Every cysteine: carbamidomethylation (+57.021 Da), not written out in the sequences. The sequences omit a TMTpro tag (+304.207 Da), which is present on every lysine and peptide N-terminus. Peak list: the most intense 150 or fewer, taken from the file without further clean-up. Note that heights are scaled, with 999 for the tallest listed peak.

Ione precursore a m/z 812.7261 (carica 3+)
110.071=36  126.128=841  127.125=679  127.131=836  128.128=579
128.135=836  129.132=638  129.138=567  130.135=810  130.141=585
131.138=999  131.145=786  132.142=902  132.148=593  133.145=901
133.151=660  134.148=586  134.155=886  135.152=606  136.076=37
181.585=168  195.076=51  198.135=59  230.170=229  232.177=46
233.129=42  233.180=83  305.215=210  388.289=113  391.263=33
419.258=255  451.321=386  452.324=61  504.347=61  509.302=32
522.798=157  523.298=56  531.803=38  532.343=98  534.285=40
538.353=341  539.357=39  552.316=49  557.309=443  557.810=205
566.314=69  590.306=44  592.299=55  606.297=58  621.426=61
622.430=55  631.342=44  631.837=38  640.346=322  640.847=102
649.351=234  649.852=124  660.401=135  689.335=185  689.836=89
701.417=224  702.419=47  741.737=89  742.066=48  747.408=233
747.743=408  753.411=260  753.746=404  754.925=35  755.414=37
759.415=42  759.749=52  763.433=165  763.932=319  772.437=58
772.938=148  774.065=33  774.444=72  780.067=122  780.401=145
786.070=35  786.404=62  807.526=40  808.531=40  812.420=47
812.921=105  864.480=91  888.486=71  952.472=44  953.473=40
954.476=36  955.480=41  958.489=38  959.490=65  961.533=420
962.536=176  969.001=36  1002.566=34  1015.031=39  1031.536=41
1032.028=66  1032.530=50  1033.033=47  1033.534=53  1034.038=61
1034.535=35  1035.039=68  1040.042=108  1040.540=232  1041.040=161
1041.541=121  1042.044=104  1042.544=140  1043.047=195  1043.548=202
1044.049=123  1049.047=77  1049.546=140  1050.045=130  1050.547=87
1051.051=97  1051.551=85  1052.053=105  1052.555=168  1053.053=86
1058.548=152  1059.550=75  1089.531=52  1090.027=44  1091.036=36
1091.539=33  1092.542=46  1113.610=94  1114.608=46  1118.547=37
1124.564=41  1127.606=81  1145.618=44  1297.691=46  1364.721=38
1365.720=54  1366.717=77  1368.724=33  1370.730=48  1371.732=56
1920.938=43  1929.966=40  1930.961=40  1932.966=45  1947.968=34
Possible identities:
* NIQNNRS(+79.97)PS(+79.97)PYYSK 99%
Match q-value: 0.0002
Species: Plasmodium falciparum
Neutral mass: 2435.156 Da
Stretches of unproven order: P8-S9
Explained peaks:
451.321,y1
538.353,y2
701.417,y3
864.480,y4
961.533,y5
419.258,b1
532.343,b2
660.401,b3
774.444,b4
888.486,b5
522.798,b6++
606.297,b7++
1127.606,y7-H3PO4
1113.610,b7-H3PO4
557.309,b7-H3PO4++
689.335,b9-H3PO4++
391.263,a1
504.347,a2
780.067,prec-H3PO4+++
136.076,imm Y
305.215,tag ion
126.128,reporter
127.125,reporter
127.131,reporter
128.128,reporter
128.135,reporter
129.132,reporter
129.138,reporter
130.135,reporter
130.141,reporter
131.138,reporter
131.145,reporter
132.142,reporter
132.148,reporter
133.145,reporter
133.151,reporter
134.148,reporter
134.155,reporter
135.152,reporter
452.324,y1 iso1
523.298,b6++ iso1
539.357,y2 iso1
557.810,b7-H3PO4++ iso1
689.836,b9-H3PO4++ iso1
702.419,y3 iso1
780.401,prec-H3PO4+++ iso1
962.536,y5 iso1
1114.608,b7-H3PO4 iso1

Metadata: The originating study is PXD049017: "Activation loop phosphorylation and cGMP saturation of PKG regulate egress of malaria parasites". The sample comes from Plasmodium falciparum 3D7. Peptides were produced with trypsin as the protease. Mass spectrometer: Orbitrap Eclipse. Fragmentation method: HCD.